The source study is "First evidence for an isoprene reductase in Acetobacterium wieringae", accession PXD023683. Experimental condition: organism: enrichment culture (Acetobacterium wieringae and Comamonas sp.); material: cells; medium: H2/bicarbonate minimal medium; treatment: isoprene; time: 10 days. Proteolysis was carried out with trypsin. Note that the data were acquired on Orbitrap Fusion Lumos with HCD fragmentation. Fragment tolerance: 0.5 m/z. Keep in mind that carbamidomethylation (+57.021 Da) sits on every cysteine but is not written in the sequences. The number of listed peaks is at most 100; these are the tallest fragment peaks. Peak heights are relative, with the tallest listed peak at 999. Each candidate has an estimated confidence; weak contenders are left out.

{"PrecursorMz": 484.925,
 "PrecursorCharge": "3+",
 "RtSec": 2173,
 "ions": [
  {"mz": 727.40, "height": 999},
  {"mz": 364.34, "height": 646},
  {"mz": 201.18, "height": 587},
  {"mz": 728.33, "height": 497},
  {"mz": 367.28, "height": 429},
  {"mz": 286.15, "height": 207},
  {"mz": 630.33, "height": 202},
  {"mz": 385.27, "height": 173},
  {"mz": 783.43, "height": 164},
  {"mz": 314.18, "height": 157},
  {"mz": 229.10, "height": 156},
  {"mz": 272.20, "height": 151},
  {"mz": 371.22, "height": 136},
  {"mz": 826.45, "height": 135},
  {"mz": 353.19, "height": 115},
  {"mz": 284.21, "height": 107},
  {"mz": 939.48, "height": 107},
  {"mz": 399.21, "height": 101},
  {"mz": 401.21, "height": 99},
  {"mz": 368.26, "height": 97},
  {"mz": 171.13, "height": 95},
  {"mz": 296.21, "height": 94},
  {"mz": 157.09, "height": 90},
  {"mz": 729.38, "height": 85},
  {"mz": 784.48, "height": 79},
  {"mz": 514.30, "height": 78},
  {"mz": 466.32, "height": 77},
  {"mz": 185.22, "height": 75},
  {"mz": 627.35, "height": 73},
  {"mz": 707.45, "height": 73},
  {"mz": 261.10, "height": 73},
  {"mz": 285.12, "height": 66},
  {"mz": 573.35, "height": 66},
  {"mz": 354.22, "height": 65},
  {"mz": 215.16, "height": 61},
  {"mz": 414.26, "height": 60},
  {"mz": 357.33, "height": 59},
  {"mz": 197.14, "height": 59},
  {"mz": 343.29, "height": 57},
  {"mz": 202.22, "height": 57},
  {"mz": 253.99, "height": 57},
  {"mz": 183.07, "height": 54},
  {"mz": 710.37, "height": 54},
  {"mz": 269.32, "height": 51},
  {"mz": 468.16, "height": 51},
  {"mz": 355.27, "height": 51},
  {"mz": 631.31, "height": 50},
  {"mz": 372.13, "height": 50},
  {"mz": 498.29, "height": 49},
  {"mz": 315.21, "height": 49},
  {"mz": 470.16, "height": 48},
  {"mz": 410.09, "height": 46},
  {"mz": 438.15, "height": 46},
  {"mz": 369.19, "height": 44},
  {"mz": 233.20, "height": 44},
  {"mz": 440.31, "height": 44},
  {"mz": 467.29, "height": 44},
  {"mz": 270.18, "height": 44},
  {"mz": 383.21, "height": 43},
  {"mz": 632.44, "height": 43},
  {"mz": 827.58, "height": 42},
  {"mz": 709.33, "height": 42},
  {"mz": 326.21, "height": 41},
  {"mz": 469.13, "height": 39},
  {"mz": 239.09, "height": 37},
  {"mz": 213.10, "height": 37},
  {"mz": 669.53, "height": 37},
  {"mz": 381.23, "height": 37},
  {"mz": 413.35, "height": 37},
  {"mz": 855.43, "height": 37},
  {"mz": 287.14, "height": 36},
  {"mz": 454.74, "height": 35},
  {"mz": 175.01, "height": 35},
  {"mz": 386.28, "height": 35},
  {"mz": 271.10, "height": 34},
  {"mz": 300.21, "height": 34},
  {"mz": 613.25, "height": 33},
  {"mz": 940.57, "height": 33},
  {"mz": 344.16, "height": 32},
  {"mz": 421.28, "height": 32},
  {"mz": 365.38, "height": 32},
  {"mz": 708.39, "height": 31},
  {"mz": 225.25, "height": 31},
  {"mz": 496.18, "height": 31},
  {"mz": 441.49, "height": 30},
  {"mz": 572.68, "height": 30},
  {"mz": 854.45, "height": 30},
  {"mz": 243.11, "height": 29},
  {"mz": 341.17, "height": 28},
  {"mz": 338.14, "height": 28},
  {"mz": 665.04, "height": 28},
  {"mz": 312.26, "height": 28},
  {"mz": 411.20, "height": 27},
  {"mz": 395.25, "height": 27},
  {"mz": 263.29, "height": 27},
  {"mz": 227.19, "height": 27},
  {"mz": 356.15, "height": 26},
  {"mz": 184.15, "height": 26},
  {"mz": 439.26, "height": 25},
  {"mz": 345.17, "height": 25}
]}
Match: DLDGIIVPGGFGHR [very high]
Elemental formula: C65H101N19O19
Theoretical neutral mass: 1451.7521 Da
Backbone bonds with an ion: 8 of 13
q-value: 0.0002
Neutral mass: 1451.753 Da
Order not fixed by the main ion series: D1-L2, D3-G4, G10-G12, H13-R14
Fragment assignments:
312.26 y2
573.35 y5
630.33 y6
727.40 y7
364.34 y7^2
826.45 y8
939.48 y9
229.10 b2
401.21 b4
514.30 b5
627.35 b6
383.21 b4-H2O
201.18 a2
157.09 y1-H2O or y2^2
314.18 y9^3 or b6^2
631.31 y6 M+1
728.33 y7 M+1
827.58 y8 M+1
940.57 y9 M+1